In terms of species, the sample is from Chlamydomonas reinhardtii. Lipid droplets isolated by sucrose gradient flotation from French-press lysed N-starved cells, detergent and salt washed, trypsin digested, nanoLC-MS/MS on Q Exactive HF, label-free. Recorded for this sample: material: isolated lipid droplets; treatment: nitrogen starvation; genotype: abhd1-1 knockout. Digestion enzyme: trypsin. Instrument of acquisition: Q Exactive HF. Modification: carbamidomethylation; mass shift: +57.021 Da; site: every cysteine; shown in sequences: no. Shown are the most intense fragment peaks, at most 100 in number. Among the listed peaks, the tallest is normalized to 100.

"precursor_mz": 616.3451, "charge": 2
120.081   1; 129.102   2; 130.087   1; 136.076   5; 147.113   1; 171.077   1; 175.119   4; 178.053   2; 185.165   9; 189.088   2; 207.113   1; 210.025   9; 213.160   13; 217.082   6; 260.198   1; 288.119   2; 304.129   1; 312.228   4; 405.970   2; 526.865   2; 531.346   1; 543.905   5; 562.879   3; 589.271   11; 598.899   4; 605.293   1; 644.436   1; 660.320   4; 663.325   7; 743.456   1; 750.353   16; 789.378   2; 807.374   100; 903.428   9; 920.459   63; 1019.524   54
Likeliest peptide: LVVLGSGW[+31.9898]AAAR (fairly confident)
PTMs: dioxidation on W8; Elemental formula: C55H90N16O16; Monoisotopic mass: 1230.6721 Da; Mass error: +2.9 ppm; Share of listed intensity explained: 82%; Residues the ladder does not order: L1-V2, G7-A11
Assignments:
mz,ion
807.374,y8
920.459,y9
1019.524,y10
750.353,y7
213.160,b2
589.271,y5-NH3
185.165,a2
903.428,y9-NH3
663.325,y6
312.228,b3
175.119,y1